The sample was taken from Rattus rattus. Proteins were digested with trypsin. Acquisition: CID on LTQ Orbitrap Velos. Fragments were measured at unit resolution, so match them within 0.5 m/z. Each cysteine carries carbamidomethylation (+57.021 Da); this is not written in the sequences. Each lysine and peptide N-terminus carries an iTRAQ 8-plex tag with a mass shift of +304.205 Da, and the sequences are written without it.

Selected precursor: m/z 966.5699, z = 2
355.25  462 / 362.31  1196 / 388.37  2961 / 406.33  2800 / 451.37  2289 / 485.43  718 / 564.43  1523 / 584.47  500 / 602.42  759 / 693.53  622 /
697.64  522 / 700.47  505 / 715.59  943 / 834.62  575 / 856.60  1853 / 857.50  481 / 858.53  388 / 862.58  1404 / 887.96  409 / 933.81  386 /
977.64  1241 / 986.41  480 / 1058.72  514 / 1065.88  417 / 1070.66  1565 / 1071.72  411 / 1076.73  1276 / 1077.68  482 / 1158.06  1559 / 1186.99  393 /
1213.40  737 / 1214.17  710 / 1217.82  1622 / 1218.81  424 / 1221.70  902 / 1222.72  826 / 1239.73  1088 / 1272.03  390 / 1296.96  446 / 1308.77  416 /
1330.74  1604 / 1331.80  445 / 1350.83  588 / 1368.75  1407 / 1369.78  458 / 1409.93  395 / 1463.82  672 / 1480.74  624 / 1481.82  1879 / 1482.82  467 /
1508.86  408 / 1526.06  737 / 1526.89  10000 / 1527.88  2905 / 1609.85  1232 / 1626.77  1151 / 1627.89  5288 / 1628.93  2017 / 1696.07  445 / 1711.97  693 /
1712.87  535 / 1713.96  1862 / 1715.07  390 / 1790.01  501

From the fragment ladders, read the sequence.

The precursor at m/z 966.5699, charge 2+, has a neutral mass of 1931.125 Da.

Beginning at water plus a proton (19.018), read the y ions from the C-terminus:
y1 451.37: +432.35 = K(+304.21)
y2 564.43: +113.06 = L/I
y3 693.53: +129.10 = E
y4 856.60: +163.07 = Y
y6 1070.66: +214.06 = a gap, perhaps D + V, or L/I + T
y7 1217.82: +147.16 = F
y8 1330.74: +112.92 = L/I
y10 1526.89: +196.15 = a gap, perhaps P + V
Final y -> MH+: 405.24 = T with the terminal +304.21

b-ion ladder, read starting at the N-terminus, from a single proton (1.007):
b1 406.33: +405.32 = T with the terminal +304.21
b3 602.42: +196.09 = a gap, perhaps P + V
b5 862.58: +260.16 = a gap, perhaps E + M, or F + L/I, or L/I + M(+15.99), or P + Y
b6 977.64: +115.06 = D
b7 1076.73: +99.09 = V
b8 1239.73: +163.00 = Y
b9 1368.75: +129.02 = E
b10 1481.82: +113.07 = L/I
Subtracting water and the last b ion from MH+: 432.30 = K(+304.21)

Partial sequence: T<196.09>LFDVYELK. L = Leu or Ile.

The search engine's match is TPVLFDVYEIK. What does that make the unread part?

PV accounts for the 196.09 gap (calc. 196.121).
Peptide mass: 1931.123 Da (calculated).

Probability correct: 99%
Annotated peaks:
1526.89 y10
1527.88 y10 iso1
406.33 b1
451.37 y1
1481.82 b10
856.60 y4
1217.82 y7
1330.74 y8
1070.66 y6
564.43 y2
1368.75 b9
862.58 b5
1076.73 b7
977.64 b6
1239.73 b8
715.59 b4 or y9++
1221.70 b8-H2O
1222.72 b8-H2O iso1
602.42 b3
485.43 b2-H2O
1463.82 b10-H2O
693.53 y3
1350.83 b9-H2O
834.62 a5
697.64 b4-H2O
1058.72 b7-H2O
584.47 b3-H2O
1077.68 b7 iso1
857.50 y4 iso1
1482.82 b10 iso1
1369.78 b9 iso1
1331.80 y8 iso1
1218.81 y7 iso1
1071.72 y6 iso1
1508.86 y10-H2O